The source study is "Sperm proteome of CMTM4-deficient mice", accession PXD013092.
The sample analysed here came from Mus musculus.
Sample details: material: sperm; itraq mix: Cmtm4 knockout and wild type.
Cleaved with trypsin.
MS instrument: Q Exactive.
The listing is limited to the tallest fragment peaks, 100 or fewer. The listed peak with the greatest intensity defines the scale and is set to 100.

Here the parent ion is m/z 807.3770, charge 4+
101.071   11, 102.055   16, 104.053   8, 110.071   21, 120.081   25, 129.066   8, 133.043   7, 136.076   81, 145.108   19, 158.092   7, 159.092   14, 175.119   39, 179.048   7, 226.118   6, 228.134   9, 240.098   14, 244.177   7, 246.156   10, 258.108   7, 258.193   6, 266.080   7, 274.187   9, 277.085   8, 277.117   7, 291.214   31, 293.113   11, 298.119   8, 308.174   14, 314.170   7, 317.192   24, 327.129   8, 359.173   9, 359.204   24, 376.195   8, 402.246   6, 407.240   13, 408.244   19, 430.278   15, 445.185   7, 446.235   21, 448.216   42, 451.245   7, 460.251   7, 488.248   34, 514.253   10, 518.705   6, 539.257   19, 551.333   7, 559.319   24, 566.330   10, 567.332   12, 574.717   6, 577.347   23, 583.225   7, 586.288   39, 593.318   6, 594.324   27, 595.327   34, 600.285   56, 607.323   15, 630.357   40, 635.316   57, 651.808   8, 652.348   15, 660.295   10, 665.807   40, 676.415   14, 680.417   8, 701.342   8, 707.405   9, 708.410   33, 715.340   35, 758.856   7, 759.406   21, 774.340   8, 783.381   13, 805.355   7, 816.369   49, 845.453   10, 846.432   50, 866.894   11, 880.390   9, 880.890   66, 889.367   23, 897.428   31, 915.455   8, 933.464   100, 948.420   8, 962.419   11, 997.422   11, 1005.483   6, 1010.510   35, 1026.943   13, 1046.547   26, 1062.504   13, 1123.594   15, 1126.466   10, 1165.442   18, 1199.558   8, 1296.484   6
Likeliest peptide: (+144.10)-VDEFPLC(+57.02)GHMVSDEYEQLSSEALEAAR
How sure: very high, 99%
Also possible: none
PTMs: an iTRAQ 4-plex tag on the N-terminus and carbamidomethylation on C7 | Chemical formula: C135[13C]3H212N35[15N]O49S2 | Calculated mass: 3225.4716 Da | Share of listed intensity explained: 58% | Cleavages seen: 25 of 26 | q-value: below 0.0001 | Stretches of unproven order: P5-L6
Assigned peaks:
101.07,imm(Q)
102.06,imm(E)
104.05,imm(M)
110.07,imm(H)
120.08,imm(F)
133.04,imm(C(cam))
136.08,imm(Y)
145.11,cleaved tag
158.09,y(1)-NH3
175.12,y(1)
240.10,int EQ-H2O
244.18,b(1)
246.16,y(2)
258.11,int EQ
277.12,int EF
293.11,int EY
314.17,int EAL
317.19,y(3)
359.20,b(2)
446.24,y(4)
460.25,a(3)
488.25,b(3)
559.32,y(5)
600.29,b(9)^2+
607.32,a(4)
630.36,y(6)
635.32,b(4)
665.81,b(10)^2+
715.34,b(11)^2+
758.86,b(12)^2+
759.41,y(7)
816.37,b(13)^2+
845.45,b(6)
846.43,y(8)
880.89,b(14)^2+
915.46,y(9)-H2O
933.46,y(9)
962.42,b(15)^2+
1005.48,b(7)
1026.94,b(16)^2+
1046.55,y(10)
1062.50,b(8)
1199.56,b(9)